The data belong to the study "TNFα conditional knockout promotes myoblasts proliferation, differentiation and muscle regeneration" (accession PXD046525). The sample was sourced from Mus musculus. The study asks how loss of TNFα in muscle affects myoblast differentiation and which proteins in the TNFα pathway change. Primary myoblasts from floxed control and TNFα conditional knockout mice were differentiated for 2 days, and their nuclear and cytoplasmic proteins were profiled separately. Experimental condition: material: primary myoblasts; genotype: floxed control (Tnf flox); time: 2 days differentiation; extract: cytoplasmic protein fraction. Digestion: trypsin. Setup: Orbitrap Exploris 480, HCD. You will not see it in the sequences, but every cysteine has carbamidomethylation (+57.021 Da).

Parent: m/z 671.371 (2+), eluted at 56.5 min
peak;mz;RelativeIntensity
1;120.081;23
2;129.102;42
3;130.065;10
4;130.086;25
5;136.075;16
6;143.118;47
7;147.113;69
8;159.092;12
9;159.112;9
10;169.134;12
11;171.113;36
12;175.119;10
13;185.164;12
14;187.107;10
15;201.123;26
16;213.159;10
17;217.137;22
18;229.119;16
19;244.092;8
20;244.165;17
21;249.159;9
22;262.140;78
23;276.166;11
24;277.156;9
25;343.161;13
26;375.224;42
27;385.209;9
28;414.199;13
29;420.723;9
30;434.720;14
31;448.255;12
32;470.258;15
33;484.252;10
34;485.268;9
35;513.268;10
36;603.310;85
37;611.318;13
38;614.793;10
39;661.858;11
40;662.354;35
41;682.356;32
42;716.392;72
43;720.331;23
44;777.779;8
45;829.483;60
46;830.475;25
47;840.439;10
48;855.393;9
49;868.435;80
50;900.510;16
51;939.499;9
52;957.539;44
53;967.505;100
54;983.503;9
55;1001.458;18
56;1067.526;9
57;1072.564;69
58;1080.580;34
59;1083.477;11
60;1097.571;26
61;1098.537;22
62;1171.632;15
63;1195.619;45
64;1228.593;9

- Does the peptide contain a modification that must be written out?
  Negative.

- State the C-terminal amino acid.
  It is arginine (R).

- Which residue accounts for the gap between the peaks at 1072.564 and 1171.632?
  A residue mass of 99.068, that of valine (V), matches the observed gap of 99.068.

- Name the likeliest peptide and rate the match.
  GIVDGAILPTETR
Confidence: very high, 99%

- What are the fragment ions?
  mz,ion
603.310,y5
716.392,y6
1072.564,y10
829.483,y7
143.118,a2
957.539,y9
171.113,b2
900.510,y8
1171.632,y11
343.161,int. VDGA
276.166,y2
513.268,b6
175.119,y1
385.209,b4
485.268,a6
244.092,int. DGA

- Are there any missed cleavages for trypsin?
  No, none.

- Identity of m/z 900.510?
  For m/z 900.510, the assignment is y8: the last 8 residues (AILPTETR), charge 1+.

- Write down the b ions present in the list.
  b2, b4 and b6.

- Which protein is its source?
  Autophagy-related protein 2 homolog B (Atg2b, Q80XK6), residues 1120 to 1132.